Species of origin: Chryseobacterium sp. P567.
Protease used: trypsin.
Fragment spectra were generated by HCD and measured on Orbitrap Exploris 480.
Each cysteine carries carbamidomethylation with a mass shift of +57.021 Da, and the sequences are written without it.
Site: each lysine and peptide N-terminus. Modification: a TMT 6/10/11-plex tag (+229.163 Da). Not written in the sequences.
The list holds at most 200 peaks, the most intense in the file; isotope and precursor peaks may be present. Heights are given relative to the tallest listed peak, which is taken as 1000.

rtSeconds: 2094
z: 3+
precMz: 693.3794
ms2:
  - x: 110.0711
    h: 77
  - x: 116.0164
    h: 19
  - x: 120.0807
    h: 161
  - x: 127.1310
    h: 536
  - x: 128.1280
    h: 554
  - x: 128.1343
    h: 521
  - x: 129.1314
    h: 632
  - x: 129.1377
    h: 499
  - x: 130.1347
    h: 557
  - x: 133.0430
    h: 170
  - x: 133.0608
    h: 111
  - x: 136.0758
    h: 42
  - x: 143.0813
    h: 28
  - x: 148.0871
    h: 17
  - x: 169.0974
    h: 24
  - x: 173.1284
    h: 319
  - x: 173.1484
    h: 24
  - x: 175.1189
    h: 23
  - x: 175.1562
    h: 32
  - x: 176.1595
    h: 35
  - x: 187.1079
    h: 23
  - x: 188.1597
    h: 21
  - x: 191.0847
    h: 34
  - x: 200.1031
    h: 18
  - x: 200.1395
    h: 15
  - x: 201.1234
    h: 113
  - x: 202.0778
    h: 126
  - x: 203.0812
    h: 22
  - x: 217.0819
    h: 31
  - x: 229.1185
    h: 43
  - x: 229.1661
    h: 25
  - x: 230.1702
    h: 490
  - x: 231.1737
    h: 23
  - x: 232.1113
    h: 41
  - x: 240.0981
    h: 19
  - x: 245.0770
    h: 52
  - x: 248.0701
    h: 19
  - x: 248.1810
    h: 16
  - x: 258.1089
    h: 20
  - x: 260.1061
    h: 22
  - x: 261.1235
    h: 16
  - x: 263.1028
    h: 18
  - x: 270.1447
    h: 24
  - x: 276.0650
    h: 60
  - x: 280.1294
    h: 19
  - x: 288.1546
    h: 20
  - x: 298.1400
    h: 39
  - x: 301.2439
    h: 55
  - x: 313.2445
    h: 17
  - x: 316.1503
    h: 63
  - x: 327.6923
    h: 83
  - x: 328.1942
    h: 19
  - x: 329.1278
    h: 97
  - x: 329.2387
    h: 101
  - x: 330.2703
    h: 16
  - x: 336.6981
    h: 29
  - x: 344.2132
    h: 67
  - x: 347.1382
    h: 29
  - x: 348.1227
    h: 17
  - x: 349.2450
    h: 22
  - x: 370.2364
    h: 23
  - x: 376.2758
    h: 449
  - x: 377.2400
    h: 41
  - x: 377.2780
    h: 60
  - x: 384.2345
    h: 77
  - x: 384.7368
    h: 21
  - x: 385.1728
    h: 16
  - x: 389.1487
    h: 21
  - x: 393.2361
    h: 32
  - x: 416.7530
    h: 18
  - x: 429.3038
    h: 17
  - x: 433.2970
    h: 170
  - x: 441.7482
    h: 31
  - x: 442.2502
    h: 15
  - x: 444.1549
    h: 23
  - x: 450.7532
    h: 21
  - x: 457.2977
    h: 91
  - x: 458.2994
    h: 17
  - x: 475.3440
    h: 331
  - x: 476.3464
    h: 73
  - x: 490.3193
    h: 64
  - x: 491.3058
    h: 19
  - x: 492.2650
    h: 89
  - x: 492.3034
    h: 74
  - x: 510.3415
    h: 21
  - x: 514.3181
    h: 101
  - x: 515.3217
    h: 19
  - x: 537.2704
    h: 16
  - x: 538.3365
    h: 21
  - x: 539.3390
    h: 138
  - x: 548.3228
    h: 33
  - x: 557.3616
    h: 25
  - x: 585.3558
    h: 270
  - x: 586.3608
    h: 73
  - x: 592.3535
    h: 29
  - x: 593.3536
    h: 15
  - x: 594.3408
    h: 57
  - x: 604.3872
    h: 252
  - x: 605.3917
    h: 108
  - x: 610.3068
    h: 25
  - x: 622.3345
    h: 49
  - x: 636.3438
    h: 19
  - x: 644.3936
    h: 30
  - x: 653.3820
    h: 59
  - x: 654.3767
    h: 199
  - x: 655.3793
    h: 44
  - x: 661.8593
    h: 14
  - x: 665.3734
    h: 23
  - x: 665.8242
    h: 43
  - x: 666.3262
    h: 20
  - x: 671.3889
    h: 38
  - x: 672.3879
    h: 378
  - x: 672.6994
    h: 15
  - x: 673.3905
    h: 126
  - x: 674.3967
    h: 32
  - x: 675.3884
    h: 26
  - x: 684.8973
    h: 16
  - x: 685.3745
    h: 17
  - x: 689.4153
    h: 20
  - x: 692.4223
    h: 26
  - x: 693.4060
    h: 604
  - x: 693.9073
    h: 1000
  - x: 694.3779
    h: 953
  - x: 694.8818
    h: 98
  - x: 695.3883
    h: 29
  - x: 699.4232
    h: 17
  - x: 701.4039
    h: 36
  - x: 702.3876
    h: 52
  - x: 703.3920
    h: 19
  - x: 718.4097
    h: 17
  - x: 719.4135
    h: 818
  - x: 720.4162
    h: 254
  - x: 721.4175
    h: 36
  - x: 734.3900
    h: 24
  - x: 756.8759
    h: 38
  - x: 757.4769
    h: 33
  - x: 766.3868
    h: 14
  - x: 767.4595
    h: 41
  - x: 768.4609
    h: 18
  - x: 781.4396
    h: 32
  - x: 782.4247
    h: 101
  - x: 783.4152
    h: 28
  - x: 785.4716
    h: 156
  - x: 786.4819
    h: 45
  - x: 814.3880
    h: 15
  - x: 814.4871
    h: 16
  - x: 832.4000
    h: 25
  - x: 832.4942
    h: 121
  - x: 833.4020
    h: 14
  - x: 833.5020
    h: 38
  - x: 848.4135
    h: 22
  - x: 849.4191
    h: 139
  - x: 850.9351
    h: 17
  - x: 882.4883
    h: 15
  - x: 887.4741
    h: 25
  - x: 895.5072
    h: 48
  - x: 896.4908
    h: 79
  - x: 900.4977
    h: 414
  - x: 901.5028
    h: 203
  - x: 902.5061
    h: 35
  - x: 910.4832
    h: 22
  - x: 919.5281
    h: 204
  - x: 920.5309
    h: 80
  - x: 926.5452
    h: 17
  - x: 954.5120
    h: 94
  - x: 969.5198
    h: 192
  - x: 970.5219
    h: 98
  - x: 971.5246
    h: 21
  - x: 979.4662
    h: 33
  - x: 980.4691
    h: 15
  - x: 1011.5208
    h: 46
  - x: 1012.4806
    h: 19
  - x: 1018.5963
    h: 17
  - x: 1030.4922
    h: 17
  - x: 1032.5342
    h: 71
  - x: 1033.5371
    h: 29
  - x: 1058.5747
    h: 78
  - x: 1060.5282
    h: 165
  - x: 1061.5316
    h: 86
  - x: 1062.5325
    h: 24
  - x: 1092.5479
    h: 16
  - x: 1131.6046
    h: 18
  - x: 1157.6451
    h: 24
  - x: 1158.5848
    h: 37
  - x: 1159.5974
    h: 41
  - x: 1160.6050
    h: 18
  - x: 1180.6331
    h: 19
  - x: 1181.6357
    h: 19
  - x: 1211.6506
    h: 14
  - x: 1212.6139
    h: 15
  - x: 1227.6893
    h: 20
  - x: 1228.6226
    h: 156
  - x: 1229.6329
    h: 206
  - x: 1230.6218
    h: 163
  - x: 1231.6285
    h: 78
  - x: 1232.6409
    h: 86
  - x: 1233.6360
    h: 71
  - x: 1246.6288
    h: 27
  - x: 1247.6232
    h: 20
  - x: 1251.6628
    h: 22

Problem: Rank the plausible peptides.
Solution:
  NLGASLDCVSIN[+0.9840]EVK [almost certain, 99%]

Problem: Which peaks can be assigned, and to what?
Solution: 127.1310 = reporter ion; 128.1280 = reporter ion; 128.1343 = reporter ion; 129.1314 = reporter ion; 129.1377 = reporter ion; 130.1347 = reporter ion; 133.0430 = imm(C(cam)); 169.0974 = internal-VS-H2O; 173.1284 = internal-SL-CO; 187.1079 = internal-VS; 201.1234 = internal-SL; 217.0819 = internal-N[+0.9840]E-CO; 229.1185 = internal-LD; 230.1702 = cleaved tag; 231.1737 = cleaved tag M+1; 232.1113 = internal-CV-CO; 245.0770 = internal-N[+0.9840]E; 248.0701 = internal-DC-CO; 260.1061 = internal-CV; 276.0650 = internal-DC; 298.1400 = internal-SLD-H2O; 316.1503 = internal-SLD; 329.1278 = internal-CVS-H2O; 344.2132 = b1+; 347.1382 = internal-CVS; 376.2758 = y1+; 377.2780 = y1+ M+1; 389.1487 = internal-LDC; 416.7530 = y5++; 429.3038 = a2+; 457.2977 = b2+; 458.2994 = b2+ M+1; 475.3440 = y2+; 476.3464 = y2+ M+1; 514.3181 = b3+; 515.3217 = b3+ M+1; 557.3616 = a4+; 585.3558 = b4+; 586.3608 = b4+ M+1; 604.3872 = y3+; 605.3917 = y3+ M+1; 644.3936 = a5+; 654.3767 = b5-H2O+; 655.3793 = b5-H2O+ M+1; 672.3879 = b5+; 673.3905 = b5+ M+1; 674.3967 = b5+ M+2; 701.4039 = y4-H2O+; 702.3876 = y4-NH3+; 703.3920 = y4-NH3+ M+1; 719.4135 = y4+; 720.4162 = y4+ M+1; 721.4175 = y4+ M+2; 757.4769 = a6+; 767.4595 = b6-H2O+; 768.4609 = b6-H2O+ M+1; 785.4716 = b6+; 786.4819 = b6+ M+1; 814.4871 = y5-H2O+; 832.4942 = y5+; 833.5020 = y5+ M+1; 882.4883 = b7-H2O+; 900.4977 = b7+; 901.5028 = b7+ M+1; 902.5061 = b7+ M+2; 919.5281 = y6+; 920.5309 = y6+ M+1; 1018.5963 = y7+; 1032.5342 = a8+; 1033.5371 = a8+ M+1; 1060.5282 = b8+; 1061.5316 = b8+ M+1; 1062.5325 = b8+ M+2; 1131.6046 = a9+; 1159.5974 = b9+; 1160.6050 = b9+ M+1; 1228.6226 = b10-H2O+; 1229.6329 = b10-H2O+ M+1; 1246.6288 = b10+; 1247.6232 = b10+ M+1

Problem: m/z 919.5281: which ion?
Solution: The annotation at m/z 919.5281 is y6+, which stands for the last 6 residues (SINEVK), charge 1+.

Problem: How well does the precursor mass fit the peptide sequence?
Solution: m/z (calc) = 693.3783; error = +1.6 ppm.